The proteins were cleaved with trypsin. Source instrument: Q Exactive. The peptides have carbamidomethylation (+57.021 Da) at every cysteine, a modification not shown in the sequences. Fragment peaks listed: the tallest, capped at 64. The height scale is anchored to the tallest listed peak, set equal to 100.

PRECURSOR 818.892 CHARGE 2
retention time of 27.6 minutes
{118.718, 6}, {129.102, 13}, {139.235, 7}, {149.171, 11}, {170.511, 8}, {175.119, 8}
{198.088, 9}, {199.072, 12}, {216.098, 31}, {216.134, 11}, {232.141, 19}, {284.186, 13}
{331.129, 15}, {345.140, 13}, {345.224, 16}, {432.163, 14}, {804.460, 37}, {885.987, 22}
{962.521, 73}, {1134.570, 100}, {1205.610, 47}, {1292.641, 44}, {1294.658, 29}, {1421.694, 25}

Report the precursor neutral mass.
The expression (m/z − 1.00728) × 2 evaluates to 1635.769 Da.

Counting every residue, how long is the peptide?
17 residues.

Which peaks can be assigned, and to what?
m/z 175.12: y1
m/z 198.09: b2-H2O
m/z 199.07: b2-NH3
m/z 216.10: b2
m/z 232.14: y2
m/z 345.14: b3
m/z 345.22: y3
m/z 804.46: y8
m/z 962.52: y10
m/z 1134.57: y12
m/z 1205.61: y13
m/z 1292.64: y14
m/z 1421.69: y15

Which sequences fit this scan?
TNESAGDGTTSATVLGR (0.99)

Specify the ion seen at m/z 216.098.
m/z 216.098 is identified as b2, representing the first 2 residues (TN), charge 1+.